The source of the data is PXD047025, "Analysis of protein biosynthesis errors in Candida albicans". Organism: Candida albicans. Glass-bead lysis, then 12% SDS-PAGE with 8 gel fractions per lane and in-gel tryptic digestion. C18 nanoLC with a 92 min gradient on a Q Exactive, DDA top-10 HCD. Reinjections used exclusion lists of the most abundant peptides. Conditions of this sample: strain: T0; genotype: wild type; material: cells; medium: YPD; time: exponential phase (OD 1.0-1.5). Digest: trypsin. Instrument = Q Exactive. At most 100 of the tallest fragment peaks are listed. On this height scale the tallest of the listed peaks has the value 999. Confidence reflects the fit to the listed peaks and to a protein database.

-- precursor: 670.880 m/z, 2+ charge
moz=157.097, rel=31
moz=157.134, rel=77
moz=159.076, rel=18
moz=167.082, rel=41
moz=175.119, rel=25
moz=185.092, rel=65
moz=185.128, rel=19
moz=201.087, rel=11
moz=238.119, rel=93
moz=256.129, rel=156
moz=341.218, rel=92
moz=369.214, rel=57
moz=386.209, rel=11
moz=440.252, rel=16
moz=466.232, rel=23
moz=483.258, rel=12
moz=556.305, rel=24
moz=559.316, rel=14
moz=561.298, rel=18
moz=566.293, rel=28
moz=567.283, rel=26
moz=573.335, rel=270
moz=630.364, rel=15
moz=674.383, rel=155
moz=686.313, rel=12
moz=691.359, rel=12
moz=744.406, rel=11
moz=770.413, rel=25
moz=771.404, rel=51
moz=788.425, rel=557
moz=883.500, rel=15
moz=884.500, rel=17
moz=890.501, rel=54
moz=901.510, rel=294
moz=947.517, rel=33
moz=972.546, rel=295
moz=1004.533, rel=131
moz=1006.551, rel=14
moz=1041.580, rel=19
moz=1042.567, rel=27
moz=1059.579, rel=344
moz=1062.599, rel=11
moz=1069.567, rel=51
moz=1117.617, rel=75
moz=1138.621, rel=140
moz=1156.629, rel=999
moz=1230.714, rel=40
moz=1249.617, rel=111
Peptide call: AIPSAINTPTTVR
Reliability: 0.99
Modifications: none
Elemental formula: C58H101N17O19
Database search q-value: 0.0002
Source protein: Uncharacterized protein (CAALFM_C500310CA, Q5A4Y4)
Protein positions: 9-21
Species: Candida albicans
Neutral mass: 1339.745 Da
Residues whose order the peaks leave open: A1-I2, P9-V12
What each peak is: 1156.629 = y11, 788.425 = y7, 1059.579 = y10, 972.546 = y9, 901.510 = y8, 573.335 = y5, 256.129 = int. PSA, 674.383 = y6, 1138.621 = y11-H2O, 238.119 = int. PSA-H2O, 341.218 = a4, 157.134 = a2, 185.092 = int. PS, 369.214 = b4, 771.404 = y7-NH3, 167.082 = int. PS-H2O, 157.097 = int. PS-CO, 175.119 = y1, 770.413 = y7-H2O, 556.305 = y5-NH3, 185.128 = b2, 159.076 = int. SA, 884.500 = y8-H2O 13C, 440.252 = b5, 883.500 = y8-H2O, 483.258 = int. PSAIN